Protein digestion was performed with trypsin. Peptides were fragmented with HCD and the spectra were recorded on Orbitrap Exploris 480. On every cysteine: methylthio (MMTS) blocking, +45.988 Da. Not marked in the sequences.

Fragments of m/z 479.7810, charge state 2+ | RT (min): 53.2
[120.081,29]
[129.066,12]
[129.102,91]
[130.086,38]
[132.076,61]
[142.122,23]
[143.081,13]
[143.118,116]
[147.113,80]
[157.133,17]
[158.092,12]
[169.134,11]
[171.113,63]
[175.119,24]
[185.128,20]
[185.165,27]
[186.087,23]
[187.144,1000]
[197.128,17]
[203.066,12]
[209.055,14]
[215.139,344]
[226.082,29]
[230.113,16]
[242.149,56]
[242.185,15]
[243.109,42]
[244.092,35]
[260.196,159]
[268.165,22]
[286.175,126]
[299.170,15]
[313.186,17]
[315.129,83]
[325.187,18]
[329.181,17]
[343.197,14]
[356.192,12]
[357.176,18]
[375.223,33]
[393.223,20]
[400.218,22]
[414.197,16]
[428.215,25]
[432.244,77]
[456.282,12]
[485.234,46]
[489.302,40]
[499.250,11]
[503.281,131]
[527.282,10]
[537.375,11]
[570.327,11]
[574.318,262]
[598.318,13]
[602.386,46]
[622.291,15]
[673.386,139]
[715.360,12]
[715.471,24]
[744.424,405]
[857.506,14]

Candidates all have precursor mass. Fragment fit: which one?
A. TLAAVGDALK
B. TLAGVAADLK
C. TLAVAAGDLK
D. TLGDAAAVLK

C; TLAVAAGDLK. The b and y ions that match come to 9 for A, 9 for B, 12 for C and 5 for D.

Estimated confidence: firm, 99%
Identified fragments:
- 129.07: int(AG)
- 129.10: y(1)-H2O
- 130.09: y(1)-NH3
- 143.08: int(AA)
- 143.12: int(AV-CO)
- 147.11: y(1)
- 157.13: int(LA-CO)
- 171.11: int(AV)
- 185.13: int(LA)
- 187.14: a(2)
- 197.13: b(2)-H2O
- 215.14: b(2)
- 242.15: int(AVA)
- 242.19: y(2)-H2O
- 244.09: int(AGD)
- 260.20: y(2)
- 268.17: b(3)-H2O
- 286.18: b(3)
- 299.17: int(VAAG)
- 313.19: int(AVAA)
- 315.13: int(AAGD)
- 357.18: int(AGDL)
- 375.22: y(3)
- 432.24: y(4)
- 456.28: b(5)
- 503.28: y(5)
- 574.32: y(6)
- 673.39: y(7)
- 744.42: y(8)
- 857.51: y(9)